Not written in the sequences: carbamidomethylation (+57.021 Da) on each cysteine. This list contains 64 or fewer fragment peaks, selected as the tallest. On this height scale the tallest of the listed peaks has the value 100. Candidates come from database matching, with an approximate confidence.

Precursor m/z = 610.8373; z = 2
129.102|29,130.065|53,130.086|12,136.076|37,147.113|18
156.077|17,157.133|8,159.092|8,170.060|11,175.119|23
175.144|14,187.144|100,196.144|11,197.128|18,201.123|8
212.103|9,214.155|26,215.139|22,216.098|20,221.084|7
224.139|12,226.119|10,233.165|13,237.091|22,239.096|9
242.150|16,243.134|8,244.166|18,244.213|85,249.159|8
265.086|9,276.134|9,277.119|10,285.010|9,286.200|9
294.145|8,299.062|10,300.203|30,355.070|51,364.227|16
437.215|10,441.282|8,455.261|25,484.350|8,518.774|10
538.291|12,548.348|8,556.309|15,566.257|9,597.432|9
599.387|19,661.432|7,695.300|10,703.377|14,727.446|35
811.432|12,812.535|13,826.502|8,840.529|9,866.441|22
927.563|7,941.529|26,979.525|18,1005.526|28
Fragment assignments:
ion	m/z
y(1) +K	147.113
y(2) +P	244.166
y(4) +PN	455.261
y(5) +T	556.309
y(6) +F	703.377
y(7) +Y	866.441
y(8) +I	979.525
b(2) +QL	242.150
y(1)-18	129.102
y(1)-17	130.086
b(2)-18	224.139
a(2)	214.155
Y immonium	136.076
Proposed sequence: QLIYFTPNPK
Estimated probability: 99%
Mass error: -0.1 ppm | Intensity explained: 23% | Cleavages seen: 7 of 9 | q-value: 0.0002 | Taxon: Entamoeba histolytica

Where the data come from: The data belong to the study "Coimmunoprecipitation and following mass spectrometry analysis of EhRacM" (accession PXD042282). The sample derives from Entamoeba histolytica HM-1:IMSS. Experimental condition: strain: HM-1:IMSS; material: trophozoites; genotype: HA-EhRacM overexpression; treatment: DSP crosslinking; medium: BIS medium; extract: anti-HA co-immunoprecipitation eluate. Digestion of the proteins employed trypsin. The mass spectrometer was Orbitrap Fusion Lumos.